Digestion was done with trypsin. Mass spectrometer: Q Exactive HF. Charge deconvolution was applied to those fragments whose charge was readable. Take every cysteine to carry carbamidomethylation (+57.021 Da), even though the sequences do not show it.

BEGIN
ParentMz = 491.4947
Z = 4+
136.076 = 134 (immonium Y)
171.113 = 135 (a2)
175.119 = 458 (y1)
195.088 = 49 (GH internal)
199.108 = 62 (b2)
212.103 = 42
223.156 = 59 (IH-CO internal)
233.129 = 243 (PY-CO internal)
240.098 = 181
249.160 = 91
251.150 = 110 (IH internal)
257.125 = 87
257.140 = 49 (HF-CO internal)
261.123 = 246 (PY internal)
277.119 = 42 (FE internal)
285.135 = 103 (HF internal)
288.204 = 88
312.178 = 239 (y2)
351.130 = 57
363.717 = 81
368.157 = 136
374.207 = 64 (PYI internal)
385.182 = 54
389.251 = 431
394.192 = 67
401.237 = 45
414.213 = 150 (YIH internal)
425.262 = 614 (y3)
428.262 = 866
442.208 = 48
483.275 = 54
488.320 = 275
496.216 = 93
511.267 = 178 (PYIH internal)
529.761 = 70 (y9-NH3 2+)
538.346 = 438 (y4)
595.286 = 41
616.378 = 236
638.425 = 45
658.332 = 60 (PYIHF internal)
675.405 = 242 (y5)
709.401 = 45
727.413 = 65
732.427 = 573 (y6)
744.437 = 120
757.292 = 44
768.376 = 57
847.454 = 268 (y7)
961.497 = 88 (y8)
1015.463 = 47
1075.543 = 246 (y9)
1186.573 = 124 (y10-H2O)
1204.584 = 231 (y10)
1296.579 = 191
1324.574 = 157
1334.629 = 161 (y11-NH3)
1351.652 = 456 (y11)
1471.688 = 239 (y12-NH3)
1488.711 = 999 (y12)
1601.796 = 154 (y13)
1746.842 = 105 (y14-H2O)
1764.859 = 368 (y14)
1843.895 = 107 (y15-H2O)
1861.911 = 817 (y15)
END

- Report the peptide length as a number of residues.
  16 amino acid residues.

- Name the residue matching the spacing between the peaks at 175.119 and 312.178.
  The peaks are 137.059 apart, matching histidine (H) with residue mass 137.059.

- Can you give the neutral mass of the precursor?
  Take the m/z, subtract 1.00728, multiply what remains by 4, and you get 1961.950 Da.

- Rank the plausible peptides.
  TPYIHFENNN[Deamidated]GHIIHR
Estimated confidence: very high, 99%

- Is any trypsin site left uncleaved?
  No missed cleavages.

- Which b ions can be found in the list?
  b2.

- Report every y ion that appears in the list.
  y1, y2, y3, y4, y5, y6, y7, y8, y9, y10, y11, y12, y13, y14 and y15.